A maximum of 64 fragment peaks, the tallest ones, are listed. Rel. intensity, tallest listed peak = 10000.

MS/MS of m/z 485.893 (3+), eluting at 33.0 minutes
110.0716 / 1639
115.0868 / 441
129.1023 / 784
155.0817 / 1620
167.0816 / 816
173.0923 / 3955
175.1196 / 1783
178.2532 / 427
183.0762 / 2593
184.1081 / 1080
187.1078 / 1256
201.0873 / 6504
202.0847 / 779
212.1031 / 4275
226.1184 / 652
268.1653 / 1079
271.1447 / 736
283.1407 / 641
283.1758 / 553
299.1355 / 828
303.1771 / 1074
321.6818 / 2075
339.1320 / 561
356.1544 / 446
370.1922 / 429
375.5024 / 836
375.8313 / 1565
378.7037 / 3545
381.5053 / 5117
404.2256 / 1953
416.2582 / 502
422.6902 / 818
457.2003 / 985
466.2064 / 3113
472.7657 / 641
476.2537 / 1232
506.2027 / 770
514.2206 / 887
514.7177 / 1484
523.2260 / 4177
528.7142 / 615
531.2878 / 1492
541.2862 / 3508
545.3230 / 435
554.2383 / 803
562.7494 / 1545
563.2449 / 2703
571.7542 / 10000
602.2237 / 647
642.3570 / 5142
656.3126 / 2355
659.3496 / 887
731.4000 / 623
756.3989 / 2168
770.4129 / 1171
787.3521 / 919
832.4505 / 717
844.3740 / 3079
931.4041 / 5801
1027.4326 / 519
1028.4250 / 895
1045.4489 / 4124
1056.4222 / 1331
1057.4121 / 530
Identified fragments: immonium H at 110.0716, a2 at 173.0923, y1 at 175.1196, b2-H2O at 183.0762, int(PN-CO) at 184.1081, b2 at 201.0873, int(PN) at 212.1031, y4²⁺ at 271.1447, int(PNS) at 299.1355, y2 at 303.1771, int(PNSG) at 356.1544, y10³⁺ at 381.5053, y3 at 404.2256, y7²⁺ at 422.6902, y8-H2O²⁺ at 457.2003, y8²⁺ at 466.2064, y9-H2O²⁺ at 514.2206, y9-NH3²⁺ at 514.7177, y9²⁺ at 523.2260, y4 at 541.2862, y10-H2O²⁺ at 562.7494, y10-NH3²⁺ at 563.2449, y10²⁺ at 571.7542, int(PNSGMD) at 602.2237, y5 at 656.3126, y6 at 787.3521, y7 at 844.3740, y8 at 931.4041, y9-H2O at 1027.4326, y9-NH3 at 1028.4250, y9 at 1045.4489
Peptide matches:
#1 EAIPNSGMDHTQR	99%
Modifications: none | Calculated mass: 1454.6572 Da | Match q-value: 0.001 | Organism: Homo sapiens | Precursor neutral mass: 1454.657 Da | Residues whose order the peaks leave open: E1-A2

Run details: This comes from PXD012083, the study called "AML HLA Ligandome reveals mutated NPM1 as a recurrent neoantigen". The sample derives from Homo sapiens. Experimental condition: clinical group: acute myeloid leukemia; extract: HLA-bound peptides (immunoprecipitation). The peptides were measured without protease digestion. The method of fragmentation was HCD.